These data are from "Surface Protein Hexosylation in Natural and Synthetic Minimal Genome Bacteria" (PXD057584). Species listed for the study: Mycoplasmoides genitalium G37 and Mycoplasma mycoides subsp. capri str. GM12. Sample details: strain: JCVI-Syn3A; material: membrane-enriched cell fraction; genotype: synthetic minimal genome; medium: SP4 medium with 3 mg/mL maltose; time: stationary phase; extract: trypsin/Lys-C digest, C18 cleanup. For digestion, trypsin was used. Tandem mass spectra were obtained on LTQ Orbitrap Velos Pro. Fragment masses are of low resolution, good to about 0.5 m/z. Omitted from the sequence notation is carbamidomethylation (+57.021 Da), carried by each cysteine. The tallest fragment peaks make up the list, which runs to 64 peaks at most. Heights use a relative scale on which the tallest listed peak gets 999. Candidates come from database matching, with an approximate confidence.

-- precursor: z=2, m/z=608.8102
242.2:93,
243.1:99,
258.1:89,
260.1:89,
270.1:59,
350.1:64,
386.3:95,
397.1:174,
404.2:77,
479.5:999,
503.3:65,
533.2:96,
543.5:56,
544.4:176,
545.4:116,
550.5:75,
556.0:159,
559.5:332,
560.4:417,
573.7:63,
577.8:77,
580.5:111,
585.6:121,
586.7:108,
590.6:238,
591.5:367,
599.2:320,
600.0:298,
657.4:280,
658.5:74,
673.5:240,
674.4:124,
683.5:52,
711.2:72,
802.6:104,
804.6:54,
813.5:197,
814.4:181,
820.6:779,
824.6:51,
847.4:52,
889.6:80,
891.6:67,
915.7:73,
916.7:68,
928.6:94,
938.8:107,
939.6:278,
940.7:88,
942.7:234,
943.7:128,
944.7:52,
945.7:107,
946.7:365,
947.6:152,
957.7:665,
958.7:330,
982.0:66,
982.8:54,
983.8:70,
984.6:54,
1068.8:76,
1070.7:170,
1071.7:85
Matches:
- VCHFLGVEQK | 99%
Modified residues: only the fixed ones | Theoretical neutral mass: 1215.6070 Da | Matched intensity: 57% | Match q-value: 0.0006 | Neutral mass: 1215.606 Da | Residues whose order the peaks leave open: none
Explained peaks:
* 242.2 = b2-H2O
* 260.1 = b2
* 386.3 = y3-H2O
* 397.1 = b3
* 404.2 = y3
* 479.5 = y8++
* 503.3 = y4
* 543.5 = y5-NH3
* 544.4 = b4
* 559.5 = y9++
* 560.4 = y5
* 657.4 = b5
* 658.5 = b5 iso1
* 673.5 = y6
* 674.4 = y6 iso1
* 813.5 = b7
* 820.6 = y7
* 939.6 = y8-H2O
* 942.7 = b8
* 943.7 = b8 iso1
* 957.7 = y8
* 958.7 = y8 iso1
* 1070.7 = b9
* 1071.7 = b9 iso1